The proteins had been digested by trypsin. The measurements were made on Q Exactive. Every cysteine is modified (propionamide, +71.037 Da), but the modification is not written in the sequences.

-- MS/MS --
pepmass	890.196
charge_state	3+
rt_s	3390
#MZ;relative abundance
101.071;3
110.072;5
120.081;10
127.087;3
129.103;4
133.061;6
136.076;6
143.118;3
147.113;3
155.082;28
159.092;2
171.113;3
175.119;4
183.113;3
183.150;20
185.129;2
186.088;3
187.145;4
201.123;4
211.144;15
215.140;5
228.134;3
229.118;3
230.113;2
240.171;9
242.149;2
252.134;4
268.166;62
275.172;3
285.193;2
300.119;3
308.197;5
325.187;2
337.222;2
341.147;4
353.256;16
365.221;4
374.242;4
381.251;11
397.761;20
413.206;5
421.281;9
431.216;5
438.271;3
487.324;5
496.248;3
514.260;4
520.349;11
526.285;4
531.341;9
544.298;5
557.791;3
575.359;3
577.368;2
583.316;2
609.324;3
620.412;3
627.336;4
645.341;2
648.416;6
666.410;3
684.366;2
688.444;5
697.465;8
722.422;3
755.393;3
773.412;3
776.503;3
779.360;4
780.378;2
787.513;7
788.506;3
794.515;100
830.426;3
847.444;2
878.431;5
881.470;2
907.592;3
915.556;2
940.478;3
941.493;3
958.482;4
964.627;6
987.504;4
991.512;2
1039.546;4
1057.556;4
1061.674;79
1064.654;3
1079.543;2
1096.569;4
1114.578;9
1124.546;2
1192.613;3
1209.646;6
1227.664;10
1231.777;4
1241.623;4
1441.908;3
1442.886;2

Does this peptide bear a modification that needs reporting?
No modification to report.

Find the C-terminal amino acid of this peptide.
K = lysine.

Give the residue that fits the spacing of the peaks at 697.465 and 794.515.
Here the gap is 97.050, a match for proline (P) with its residue mass of 97.053.

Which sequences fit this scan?
LSETLTQGQVGLPLGLPGIPPILVGAK
Probability correct: 99%
Could also be: none found

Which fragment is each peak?
147.11 is y1+, 275.17 is y3+, 374.24 is y4+, 487.32 is y5+, 697.47 is y7+, 794.52 is y8+, 397.76 is y8++, 907.59 is y9+, 964.63 is y10+, 1061.67 is y11+, 531.34 is y11++, 1231.78 is y13+, 1441.91 is y15+, 201.12 is b2+, 431.22 is b4+, 544.30 is b5+, 645.34 is b6+, 773.41 is b7+, 830.43 is b8+, 958.48 is b9+, 1057.56 is b10+, 1114.58 is b11+, 1227.66 is b12+, 129.10 is y1-H2O+, 183.11 is b2-H2O+, 413.21 is b4-H2O+, 526.29 is b5-H2O+, 627.34 is b6-H2O+, 755.39 is b7-H2O+, 940.48 is b9-H2O+, 1039.55 is b10-H2O+, 1096.57 is b11-H2O+, 1209.65 is b12-H2O+, 127.09 is internal PG-CO, 143.12 is internal GL-CO, 155.08 is internal PG, 171.11 is internal GL, 183.15 is internal LP-CO, 186.09 is internal QG, 187.15 is internal TL-CO, 211.14 is internal LP, 215.14 is internal TL, 228.13 is internal QV, 230.11 is internal TQ, 268.17 is internal GLP, 308.20 is internal IPP, 325.19 is internal GLPG, 365.22 is internal PGIP, 381.25 is internal GLPL, 421.28 is internal IPPI, 520.35 is internal PPILV, 575.36 is internal PGIPPI, 577.37 is internal PPILVG, 101.07 is imm(Q)

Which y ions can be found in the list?
y1, y3, y4, y5, y7, y8, y9, y10, y11, y13 and y15.

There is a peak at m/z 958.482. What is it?
It is b9+ at m/z 958.482: the first 9 residues (LSETLTQGQ), charge 1+.

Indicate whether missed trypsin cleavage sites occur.
None were missed.

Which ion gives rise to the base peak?
The ion y8+ accounts for m/z 794.515: the last 8 residues (PPILVGAK), charge 1+.